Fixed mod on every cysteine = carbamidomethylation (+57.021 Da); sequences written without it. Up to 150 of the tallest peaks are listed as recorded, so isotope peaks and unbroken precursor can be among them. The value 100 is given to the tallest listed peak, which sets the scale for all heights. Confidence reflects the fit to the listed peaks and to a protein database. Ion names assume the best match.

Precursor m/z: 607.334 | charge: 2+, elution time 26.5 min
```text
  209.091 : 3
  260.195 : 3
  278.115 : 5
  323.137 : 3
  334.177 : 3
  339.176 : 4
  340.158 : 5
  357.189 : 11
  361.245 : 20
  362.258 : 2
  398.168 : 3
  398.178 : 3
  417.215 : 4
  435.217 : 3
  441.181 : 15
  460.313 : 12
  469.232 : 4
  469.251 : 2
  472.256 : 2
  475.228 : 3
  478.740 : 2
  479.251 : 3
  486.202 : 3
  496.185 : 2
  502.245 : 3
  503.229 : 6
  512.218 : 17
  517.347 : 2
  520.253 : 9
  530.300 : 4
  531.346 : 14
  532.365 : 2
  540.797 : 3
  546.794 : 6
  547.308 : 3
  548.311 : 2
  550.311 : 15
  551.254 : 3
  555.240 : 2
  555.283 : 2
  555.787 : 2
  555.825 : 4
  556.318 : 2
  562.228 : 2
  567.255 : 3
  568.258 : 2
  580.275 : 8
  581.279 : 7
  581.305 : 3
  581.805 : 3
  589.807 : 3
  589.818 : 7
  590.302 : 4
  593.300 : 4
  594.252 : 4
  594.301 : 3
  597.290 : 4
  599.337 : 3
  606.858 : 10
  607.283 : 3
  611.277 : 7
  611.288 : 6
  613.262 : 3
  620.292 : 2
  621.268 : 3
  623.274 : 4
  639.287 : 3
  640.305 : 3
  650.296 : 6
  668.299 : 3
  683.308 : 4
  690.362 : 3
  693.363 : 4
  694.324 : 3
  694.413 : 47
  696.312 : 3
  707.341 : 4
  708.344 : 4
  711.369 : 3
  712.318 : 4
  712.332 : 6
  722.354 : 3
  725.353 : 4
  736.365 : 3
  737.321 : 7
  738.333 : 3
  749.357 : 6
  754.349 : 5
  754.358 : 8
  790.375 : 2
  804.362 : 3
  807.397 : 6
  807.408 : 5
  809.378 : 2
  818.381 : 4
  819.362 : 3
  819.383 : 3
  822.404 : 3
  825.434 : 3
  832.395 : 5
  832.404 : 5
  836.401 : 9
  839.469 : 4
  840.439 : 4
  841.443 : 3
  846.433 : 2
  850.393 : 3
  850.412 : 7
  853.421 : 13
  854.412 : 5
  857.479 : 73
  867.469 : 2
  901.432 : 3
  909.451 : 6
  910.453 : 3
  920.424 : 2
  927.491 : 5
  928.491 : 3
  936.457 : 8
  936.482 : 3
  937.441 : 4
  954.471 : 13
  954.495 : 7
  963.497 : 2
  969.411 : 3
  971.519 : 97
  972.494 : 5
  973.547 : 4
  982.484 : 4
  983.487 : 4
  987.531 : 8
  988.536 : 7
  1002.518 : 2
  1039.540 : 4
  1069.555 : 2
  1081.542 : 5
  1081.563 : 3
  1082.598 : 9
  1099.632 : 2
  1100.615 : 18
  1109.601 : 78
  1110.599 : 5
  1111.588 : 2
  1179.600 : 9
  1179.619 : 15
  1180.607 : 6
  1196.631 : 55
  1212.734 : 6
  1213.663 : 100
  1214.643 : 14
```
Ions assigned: 1213.663 -> parent, 971.519 -> y8, 857.479 -> y7, 694.413 -> y6, 361.245 -> y3, 550.311 -> y9²⁺, 531.346 -> y5, 853.421 -> b7, 954.471 -> b8, 460.313 -> y4, 357.189 -> b3, 520.253 -> b4, 836.401 -> b7-NH3, 1082.598 -> y9-NH3, 936.457 -> b8-H2O, 737.321 -> b6-NH3, 954.495 -> y8-NH3, 503.229 -> b4-NH3, 754.349 -> b6, 278.115 -> int NY, 340.158 -> b3-NH3, 937.441 -> b8-NH3, 339.176 -> b3-H2O, 839.469 -> y7-H2O, 840.439 -> y7-NH3, 469.232 -> b8-NH3²⁺, 683.308 -> b5, 398.168 -> int YYA, 260.195 -> y2, 334.177 -> int YAV, 502.245 -> b4-H2O, 841.443 -> y7-NH3 M+1
Peptide matches: {"NKNYYAVTLK": "very high"}
Calculated monoisotopic mass: 1212.6503 Da; Share of listed intensity explained: 45%; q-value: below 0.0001

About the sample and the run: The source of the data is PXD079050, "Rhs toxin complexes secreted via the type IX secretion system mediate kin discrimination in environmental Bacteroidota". Organism of origin: Chryseobacterium nematophagum. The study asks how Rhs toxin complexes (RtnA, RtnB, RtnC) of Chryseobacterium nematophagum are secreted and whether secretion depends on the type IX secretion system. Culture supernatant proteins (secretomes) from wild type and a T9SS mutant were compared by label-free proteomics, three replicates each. Sample conditions: material: culture supernatant (secreted proteins); genotype: wild type; time: overnight culture; extract: TCA precipitation. Proteolytic enzyme: trypsin. Data were collected on timsTOF HT.